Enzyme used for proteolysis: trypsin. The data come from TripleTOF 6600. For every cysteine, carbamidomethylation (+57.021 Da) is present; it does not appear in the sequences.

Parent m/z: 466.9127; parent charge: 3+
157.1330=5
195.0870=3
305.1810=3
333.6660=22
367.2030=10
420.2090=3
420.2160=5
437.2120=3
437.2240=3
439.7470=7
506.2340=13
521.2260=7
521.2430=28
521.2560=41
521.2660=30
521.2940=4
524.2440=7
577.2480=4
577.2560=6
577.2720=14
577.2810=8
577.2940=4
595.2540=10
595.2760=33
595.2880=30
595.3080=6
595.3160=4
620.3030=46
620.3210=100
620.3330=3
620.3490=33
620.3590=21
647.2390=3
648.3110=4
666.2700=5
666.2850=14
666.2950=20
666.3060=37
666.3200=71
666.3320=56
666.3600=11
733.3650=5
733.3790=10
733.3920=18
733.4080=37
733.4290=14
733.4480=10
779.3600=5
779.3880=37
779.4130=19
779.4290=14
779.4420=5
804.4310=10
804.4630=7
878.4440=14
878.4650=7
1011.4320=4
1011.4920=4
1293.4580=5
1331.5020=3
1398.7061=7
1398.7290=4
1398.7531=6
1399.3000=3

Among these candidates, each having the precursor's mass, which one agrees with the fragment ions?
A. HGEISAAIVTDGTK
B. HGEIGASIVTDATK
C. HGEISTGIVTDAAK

Choice A, HGEISAAIVTDGTK.

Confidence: 0.99
Peak labels: {"620.3210": "y6", "666.3200": "b7", "521.2560": "y5", "733.4080": "y7", "595.2880": "b6", "333.6660": "b7 2+", "779.4130": "b8", "577.2720": "b6-H2O", "506.2340": "b5-H2O", "367.2030": "y7 2+", "804.4310": "y8", "878.4650": "b9", "439.7470": "b9 2+", "524.2440": "b5", "648.3110": "b7-H2O", "305.1810": "y3", "437.2120": "b4", "195.0870": "b2", "420.2090": "y4"}